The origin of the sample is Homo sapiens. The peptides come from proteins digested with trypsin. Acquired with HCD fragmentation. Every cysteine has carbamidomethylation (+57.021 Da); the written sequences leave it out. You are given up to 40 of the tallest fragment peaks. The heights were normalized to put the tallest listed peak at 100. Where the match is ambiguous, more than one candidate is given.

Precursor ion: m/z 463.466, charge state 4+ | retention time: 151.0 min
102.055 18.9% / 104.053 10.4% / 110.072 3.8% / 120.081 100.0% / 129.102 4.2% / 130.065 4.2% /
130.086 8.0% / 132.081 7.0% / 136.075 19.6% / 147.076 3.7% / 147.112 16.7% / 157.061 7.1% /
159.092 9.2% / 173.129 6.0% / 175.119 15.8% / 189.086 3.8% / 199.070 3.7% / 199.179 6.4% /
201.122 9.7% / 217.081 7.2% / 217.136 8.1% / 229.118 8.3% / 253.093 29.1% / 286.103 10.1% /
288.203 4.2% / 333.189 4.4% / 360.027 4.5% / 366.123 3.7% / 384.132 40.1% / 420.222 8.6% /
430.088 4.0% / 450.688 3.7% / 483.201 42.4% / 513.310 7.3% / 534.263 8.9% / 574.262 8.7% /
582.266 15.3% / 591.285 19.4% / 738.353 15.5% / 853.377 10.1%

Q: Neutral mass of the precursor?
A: 1849.835 Da, calculated as (m/z − 1.00728) × 4.

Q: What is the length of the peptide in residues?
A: 16 residues.

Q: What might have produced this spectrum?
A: DHMVVSSELDFGNSWK
Conf.: almost certain, 99%

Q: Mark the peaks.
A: {"147.112": "y1", "333.189": "y2", "420.222": "y3", "534.263": "y4", "591.285": "y5", "738.353": "y6", "853.377": "y7", "253.093": "b2", "384.132": "b3", "483.201": "b4", "582.266": "b5", "129.102": "y1-H2O", "130.086": "y1-NH3", "574.262": "y5-NH3", "366.123": "b3-H2O", "189.086": "int SE-CO", "199.070": "int SE-H2O", "201.122": "int LD-CO", "217.081": "int SE", "229.118": "int LD", "102.055": "E immonium", "104.053": "M immonium", "110.072": "H immonium", "120.081": "F immonium", "159.092": "W immonium"}

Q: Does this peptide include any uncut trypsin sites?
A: No.

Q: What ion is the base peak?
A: Peak m/z 120.081 -> F immonium: the immonium ion of phenylalanine.

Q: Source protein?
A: Mucin-2 (MUC2, Q02817), residues 1007 to 1022.

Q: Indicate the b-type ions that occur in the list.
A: b2, b3, b4 and b5.